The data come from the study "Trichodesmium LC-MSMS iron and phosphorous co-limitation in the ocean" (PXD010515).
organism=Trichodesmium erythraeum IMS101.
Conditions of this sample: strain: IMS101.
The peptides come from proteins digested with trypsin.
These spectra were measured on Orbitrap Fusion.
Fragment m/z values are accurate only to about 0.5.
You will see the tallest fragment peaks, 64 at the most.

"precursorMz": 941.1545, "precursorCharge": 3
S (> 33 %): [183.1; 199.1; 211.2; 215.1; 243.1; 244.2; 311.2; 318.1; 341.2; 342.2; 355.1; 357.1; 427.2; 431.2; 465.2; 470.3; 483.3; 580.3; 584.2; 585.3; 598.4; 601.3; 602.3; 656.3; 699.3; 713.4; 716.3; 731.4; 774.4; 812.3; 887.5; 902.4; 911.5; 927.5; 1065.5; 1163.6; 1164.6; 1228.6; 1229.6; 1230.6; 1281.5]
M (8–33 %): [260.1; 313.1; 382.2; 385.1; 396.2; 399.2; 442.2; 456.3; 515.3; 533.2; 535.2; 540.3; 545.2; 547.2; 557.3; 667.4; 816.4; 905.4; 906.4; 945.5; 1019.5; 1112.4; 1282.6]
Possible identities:
#1 VVVTGM[Oxidation]GAITPIGNTLSEYWDGLLNGK: 90%
Chemical formula: C126H201N31O40S
Theoretical neutral mass: 2820.4368 Da
Precursor error: +1.7 ppm
Share of listed intensity explained: 31%
Protein match: 3-oxoacyl-[acyl-carrier-protein] synthase 2 (Tery_0451, Q119B4)
Taxon: Trichodesmium erythraeum
Observed mass: 2820.442 Da
Order taken from the database: V3-T4, M6-A8, I9-T10, P11-L16, S17-E18, G22-L23, N25-K27
Assigned peaks: y3 (318.1) | y4 (431.2) | y6 (601.3) | y7 (716.3) | y8 (902.4) | y9 (1065.5) | y11 (1281.5) | b2 (199.1) | b4 (399.2) | b5 (456.3) | b8 (731.4) | b10 (945.5) | b4-NH3 (382.2) | b6-H2O (585.3) | b8-H2O (713.4) | b10-H2O (927.5) | y11+i (1282.6)